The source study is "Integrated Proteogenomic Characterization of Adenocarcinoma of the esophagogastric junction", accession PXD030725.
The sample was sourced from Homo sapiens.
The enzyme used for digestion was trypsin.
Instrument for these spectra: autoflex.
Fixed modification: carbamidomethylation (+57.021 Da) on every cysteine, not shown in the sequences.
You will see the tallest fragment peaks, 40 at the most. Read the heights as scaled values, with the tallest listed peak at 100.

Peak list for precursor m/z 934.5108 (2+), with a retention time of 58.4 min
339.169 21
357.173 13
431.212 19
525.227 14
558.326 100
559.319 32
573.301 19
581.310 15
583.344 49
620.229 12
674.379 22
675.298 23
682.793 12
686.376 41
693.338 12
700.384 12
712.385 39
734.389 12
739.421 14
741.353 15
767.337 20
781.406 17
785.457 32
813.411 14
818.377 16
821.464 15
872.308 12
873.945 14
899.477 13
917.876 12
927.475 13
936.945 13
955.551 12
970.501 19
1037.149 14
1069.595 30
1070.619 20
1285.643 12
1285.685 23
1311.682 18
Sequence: EVKLLESGGGLVQPGGSLK
Estimated probability: 0.90
Formula: C82H142N22O27
Theoretical neutral mass: 1867.0415 Da
Explained intensity: 31%
Residues the ladder does not order: E1-L5, E6-S7, P14-K19
What each peak is: y6 = 558.33; y7 = 686.38; y8 = 785.46; y10 = 955.55; b10 = 970.50; y12 = 1069.60; y14 = 1285.69